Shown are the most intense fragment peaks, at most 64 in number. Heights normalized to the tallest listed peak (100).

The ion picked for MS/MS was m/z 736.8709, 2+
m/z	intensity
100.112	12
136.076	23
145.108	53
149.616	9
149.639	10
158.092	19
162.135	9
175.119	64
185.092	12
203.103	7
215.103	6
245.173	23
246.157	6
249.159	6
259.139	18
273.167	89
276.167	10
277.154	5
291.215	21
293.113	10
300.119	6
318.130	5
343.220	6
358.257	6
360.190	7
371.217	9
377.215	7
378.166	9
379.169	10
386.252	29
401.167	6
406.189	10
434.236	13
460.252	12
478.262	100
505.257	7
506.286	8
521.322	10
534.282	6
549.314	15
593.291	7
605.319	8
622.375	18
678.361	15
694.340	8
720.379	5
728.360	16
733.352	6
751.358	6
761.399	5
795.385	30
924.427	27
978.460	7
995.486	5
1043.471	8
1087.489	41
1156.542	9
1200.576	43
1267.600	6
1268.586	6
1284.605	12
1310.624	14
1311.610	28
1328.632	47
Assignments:
175.119,y1+
276.167,y2+
377.215,y3+
478.262,y4+
593.291,y5+
694.340,y6+
795.385,y7+
924.427,y8+
1087.489,y9+
1200.576,y10+
273.167,b1+
386.252,b2+
549.314,b3+
678.361,b4+
995.486,b7+
158.092,y1-NH3+
259.139,y2-NH3+
360.190,y3-NH3+
460.252,y4-H2O+
761.399,b5-H2O+
978.460,b7-NH3+
245.173,a1+
358.257,a2+
521.322,a3+
728.360,p-NH3++
185.092,internal TT-H2O
203.103,internal TT
249.159,internal LY-CO
277.154,internal LY
293.113,internal YE
300.119,internal TTD-H2O
318.130,internal TTD
136.076,imm(Y)
145.108,whole tag
Interpretation: [+144.1021]-QLYETTDTTTR
Estimated confidence: 0.99
Modifications: an iTRAQ 4-plex tag on the N-terminus | Mass error: -0.3 ppm | Explained intensity: 69% | Backbone bonds with an ion: 10 of 10 | Protein match: Exportin-7 (Xpo7, Q9EPK7) | Taxon: Mus musculus | Observed mass: 1471.727 Da

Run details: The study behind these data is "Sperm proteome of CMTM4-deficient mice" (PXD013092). The biological material was derived from Mus musculus. The sample: material: sperm; itraq mix: Cmtm4 knockout and wild type. The peptides come from proteins digested with trypsin. The measurements were made on Q Exactive.